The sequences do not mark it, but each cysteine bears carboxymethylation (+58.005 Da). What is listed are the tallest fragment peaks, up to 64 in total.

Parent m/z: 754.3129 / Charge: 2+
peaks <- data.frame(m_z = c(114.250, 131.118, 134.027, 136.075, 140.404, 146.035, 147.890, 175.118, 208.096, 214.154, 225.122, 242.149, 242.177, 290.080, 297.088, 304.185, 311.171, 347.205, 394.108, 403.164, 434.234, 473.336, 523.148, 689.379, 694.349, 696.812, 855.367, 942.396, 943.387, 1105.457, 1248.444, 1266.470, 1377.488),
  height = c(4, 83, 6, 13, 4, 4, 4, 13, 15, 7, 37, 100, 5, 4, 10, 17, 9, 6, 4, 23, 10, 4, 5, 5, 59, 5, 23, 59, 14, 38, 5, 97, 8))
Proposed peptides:
#1 LQCYSCPYSTAR	very high
Formula: C63H94N16O23S2
Calculated mass: 1506.6119 Da
From protein: CD59 glycoprotein (CD59, F6SUS4)
Protein positions: 26-37
Precursor neutral mass: 1506.611 Da
Cleavage: one end was not made by the enzyme
Order taken from the database: L1-Q2, P7-Y8, T10-A11
Fragment matches:
136.08: imm Y
175.12: y1+
214.15: a2+
225.12: b2-NH3+
242.15: b2+
290.08: internal-QC
347.21: y3+
403.16: b3+
434.23: y4+
694.35: y6+
855.37: y7+
942.40: y8+
1105.46: y9+
1266.47: y10+

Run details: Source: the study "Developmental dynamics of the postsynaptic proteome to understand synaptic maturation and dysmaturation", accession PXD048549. Organisms in this study: Callithrix jacchus and Mus musculus. Conditions of this sample: health: normal; time: adult; extract: postsynaptic density fraction. Proteins were cut into peptides with trypsin. The instrument in this experiment was Q Exactive HF-X; ions were fragmented by HCD.